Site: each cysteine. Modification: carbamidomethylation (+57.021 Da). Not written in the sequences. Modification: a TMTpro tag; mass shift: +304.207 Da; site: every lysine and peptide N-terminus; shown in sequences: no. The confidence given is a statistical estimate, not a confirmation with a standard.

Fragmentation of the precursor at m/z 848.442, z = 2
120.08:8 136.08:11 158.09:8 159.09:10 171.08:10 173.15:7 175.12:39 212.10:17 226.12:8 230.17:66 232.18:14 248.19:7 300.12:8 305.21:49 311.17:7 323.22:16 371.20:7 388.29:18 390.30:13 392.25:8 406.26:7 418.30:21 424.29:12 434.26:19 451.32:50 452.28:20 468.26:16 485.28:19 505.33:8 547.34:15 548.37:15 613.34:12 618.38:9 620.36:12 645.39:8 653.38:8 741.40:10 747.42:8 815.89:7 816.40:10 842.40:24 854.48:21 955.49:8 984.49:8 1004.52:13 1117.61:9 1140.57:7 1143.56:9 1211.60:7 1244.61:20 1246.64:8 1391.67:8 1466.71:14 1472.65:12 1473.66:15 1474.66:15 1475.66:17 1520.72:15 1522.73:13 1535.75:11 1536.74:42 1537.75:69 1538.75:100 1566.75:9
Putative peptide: FTCEIQGAPNVR
Confidence: 99%
Modifications: only the fixed ones
Molecular formula: C67[13C]7H119N19[15N]2O22S
Intensity explained: 29%
Bonds covered: 8 of 11
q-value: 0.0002
Protein: Titin (Ttn, A2ASS6)
Residues: 4363-4374
Assignments:
120.08 8 imm. F
136.08 11 unknown
158.09 8 y1-NH3
159.09 10 unknown
171.08 10 unknown
173.15 7 unknown
175.12 39 y1
212.10 17 unknown
226.12 8 internal GAP
230.17 66 unknown
232.18 14 unknown
248.19 7 unknown
300.12 8 unknown
305.21 49 tag ion
311.17 7 internal PNV
323.22 16 unknown
371.20 7 y7^2
388.29 18 unknown
390.30 13 unknown
392.25 8 unknown
406.26 7 unknown
418.30 21 unknown
424.29 12 a1
434.26 19 unknown
451.32 50 unknown
452.28 20 b1
468.26 16 y4-NH3
485.28 19 y4
505.33 8 unknown
547.34 15 unknown
548.37 15 unknown
613.34 12 y6
618.38 9 unknown
620.36 12 unknown
645.39 8 unknown
653.38 8 unknown
741.40 10 y7
747.42 8 unknown
815.89 7 unknown
816.40 10 unknown
842.40 24 b4
854.48 21 y8
955.49 8 b5
984.49 8 unknown
1004.52 13 unknown
1117.61 9 unknown
1140.57 7 b7
1143.56 9 y10
1211.60 7 b8
1244.61 20 y11
1246.64 8 unknown
1391.67 8 unknown
1466.71 14 unknown
1472.65 12 unknown
1473.66 15 unknown
1474.66 15 unknown
1475.66 17 unknown
1520.72 15 unknown
1522.73 13 unknown
1535.75 11 unknown
1536.74 42 unknown
1537.75 69 unknown
1538.75 100 unknown
1566.75 9 unknown

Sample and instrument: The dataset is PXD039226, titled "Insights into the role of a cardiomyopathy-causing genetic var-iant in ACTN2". The sample was taken from Mus musculus. Peptides were produced with trypsin as the protease. The mass spectrometer was Q Exactive HF.